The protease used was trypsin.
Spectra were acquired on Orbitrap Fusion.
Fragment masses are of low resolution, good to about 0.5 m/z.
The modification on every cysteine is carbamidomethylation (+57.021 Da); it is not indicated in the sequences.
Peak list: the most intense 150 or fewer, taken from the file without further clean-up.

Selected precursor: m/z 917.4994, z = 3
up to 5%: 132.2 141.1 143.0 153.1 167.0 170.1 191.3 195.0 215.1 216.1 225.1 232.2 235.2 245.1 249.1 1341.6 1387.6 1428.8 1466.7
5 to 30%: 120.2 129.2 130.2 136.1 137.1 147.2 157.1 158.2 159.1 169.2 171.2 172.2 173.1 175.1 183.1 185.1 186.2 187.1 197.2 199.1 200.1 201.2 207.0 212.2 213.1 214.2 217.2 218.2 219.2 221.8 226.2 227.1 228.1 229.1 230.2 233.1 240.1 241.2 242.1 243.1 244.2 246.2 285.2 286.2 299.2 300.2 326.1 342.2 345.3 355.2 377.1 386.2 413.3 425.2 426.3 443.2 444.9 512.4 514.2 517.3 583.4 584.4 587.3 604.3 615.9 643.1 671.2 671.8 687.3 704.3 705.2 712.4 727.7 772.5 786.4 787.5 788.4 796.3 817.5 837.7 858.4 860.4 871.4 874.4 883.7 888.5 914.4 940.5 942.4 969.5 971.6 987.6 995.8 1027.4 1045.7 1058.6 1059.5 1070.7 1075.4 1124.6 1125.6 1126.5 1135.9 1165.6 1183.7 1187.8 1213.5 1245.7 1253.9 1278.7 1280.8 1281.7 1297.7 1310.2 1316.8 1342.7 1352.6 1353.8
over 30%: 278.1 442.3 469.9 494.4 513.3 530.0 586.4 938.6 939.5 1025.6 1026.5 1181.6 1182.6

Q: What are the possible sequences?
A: YNVANAALAVALLDAVGVSPEQAAPGLR (very high, 99%)

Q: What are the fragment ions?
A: y1 at 175.1, y4²⁺ at 221.8, b2 at 278.1, y3 at 345.3, b3 at 377.1, y4-NH3 at 425.2, y4 at 442.3, y4 M+1 at 443.2, y9²⁺ at 469.9, b10²⁺ at 494.4, y5 at 513.3, y5 M+1 at 514.2, b11²⁺ at 530.0, y6 at 584.4, b12²⁺ at 586.4, b7-NH3 at 687.3, b7 at 704.3, y7 at 712.4, b9-NH3 at 871.4, b9 at 888.5, y9 at 938.6, y9 M+1 at 939.5, b10-H2O at 969.5, b10 at 987.6, y10 at 1025.6, y10 M+1 at 1026.5, b11 at 1058.6, y11 at 1124.6, y12 at 1181.6, y12 M+1 at 1182.6, y25²⁺ at 1187.8, y13 at 1280.8, y13 M+1 at 1281.7, y15 at 1466.7

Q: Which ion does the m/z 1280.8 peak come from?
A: m/z: 1280.8 | Ion: y13 | Description: the last 13 residues (VGVSPEQAAPGLR), charge 1+